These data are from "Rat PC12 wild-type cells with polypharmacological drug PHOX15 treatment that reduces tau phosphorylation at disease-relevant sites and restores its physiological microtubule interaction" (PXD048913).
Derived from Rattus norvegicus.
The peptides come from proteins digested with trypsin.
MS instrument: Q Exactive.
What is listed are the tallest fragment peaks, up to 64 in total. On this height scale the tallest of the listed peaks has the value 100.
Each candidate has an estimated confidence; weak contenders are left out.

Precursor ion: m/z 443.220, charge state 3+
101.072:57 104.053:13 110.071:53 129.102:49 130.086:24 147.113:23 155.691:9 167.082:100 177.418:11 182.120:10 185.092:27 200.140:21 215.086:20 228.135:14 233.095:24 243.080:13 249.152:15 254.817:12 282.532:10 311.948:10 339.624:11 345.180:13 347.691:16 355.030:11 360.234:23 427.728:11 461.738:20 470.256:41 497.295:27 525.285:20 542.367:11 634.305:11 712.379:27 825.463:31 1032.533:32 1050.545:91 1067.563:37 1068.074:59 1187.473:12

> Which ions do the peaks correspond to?
104.053  immonium M
110.071  immonium H
129.102  y1-H2O
130.086  y1-NH3
147.113  y1
200.140  int NL-CO
228.135  int NL
233.095  a2
243.080  b2-H2O
249.152  y4^2
347.691  y6-H2O^2
360.234  y3
461.738  y8-NH3^2
470.256  y8^2
497.295  y4
525.285  y9-H2O^2
712.379  y6
825.463  y7
1050.545  y9-NH3
1067.563  y9

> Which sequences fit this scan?
EMQNLSQHGRK, 90%